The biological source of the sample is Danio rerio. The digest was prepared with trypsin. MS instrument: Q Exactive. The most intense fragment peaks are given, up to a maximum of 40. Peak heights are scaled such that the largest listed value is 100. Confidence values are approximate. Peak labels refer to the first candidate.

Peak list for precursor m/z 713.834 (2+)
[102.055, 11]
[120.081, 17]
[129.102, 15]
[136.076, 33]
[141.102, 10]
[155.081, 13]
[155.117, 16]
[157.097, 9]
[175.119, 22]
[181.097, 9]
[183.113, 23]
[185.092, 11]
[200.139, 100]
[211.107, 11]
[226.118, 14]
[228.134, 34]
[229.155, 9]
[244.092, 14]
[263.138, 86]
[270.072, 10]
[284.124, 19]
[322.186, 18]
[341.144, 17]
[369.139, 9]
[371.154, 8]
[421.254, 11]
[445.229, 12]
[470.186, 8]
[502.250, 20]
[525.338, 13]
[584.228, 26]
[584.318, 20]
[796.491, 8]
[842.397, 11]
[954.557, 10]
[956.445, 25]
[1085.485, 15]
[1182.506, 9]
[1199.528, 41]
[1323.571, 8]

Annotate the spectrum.
mz,ion
102.06,immonium E
120.08,immonium F
136.08,immonium Y
175.12,y1
200.14,a2
211.11,b2-NH3
228.13,b2
244.09,int NE
263.14,int YV
322.19,y2
421.25,y3
584.32,y4
842.40,y6
956.45,y7
1085.49,y8
1182.51,y9-NH3
1199.53,y9

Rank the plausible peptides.
1. NLNENEEYVFR 0.99

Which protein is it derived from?
Titin isoform X1 (ttn.1, A0AC58GHJ4), residues 15349 to 15359.